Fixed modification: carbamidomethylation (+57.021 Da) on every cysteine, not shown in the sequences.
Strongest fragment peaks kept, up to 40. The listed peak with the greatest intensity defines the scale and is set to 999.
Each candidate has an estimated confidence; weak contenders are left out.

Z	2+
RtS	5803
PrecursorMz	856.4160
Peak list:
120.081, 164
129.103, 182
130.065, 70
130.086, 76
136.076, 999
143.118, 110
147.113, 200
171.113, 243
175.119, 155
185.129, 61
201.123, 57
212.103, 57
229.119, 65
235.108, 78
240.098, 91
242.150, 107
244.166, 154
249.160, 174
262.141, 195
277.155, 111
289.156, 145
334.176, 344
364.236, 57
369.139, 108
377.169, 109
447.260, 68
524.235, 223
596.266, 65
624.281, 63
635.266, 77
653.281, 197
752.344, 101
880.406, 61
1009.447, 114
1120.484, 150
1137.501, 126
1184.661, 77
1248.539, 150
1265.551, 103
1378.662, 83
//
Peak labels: y1 +K 147.113, y2 +D 262.141, y3 +D 377.169, y4 +F 524.235, y5 +E 653.281, y6 +V 752.344, y7 +Q 880.406, y8 +E 1009.447, y9 +Q 1137.501, y10 +Q 1265.551, y11 +L 1378.662, b2 +VA 171.113, b3 +Y 334.176, b4 +L 447.260, y1-H2O 129.103, y1-NH3 130.086, y5-H2O 635.266, y9-NH3 1120.484, y10-NH3 1248.539, y10-H2O++ 624.281, a2 143.118, int VE-CO 201.123, int VE 229.119, int AY 235.108, int LQ 242.150, int YL-CO 249.160, int YL 277.155, immonium F 120.081, immonium Y 136.076
Possible identities:
* VAYLQQEQVEFDDK, probability 0.99
Mods: none | Elemental formula: C76H114N18O27 | Theoretical neutral mass: 1710.8101 Da | Backbone bonds with an ion: 12 of 13 | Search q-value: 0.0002 | Source protein: Golgi apparatus protein 1 homolog (F14E5.2, Q19459) | Position in protein: 754-767 | Protein's organism: Caenorhabditis elegans | Precursor neutral mass: 1710.817 Da

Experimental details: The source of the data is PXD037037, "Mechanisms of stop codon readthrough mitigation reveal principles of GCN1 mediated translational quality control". Species in the dataset: Caenorhabditis elegans and Homo sapiens. Proteins were proteolysed with trypsin. MS2 spectra: HCD, acquired on Q Exactive HF.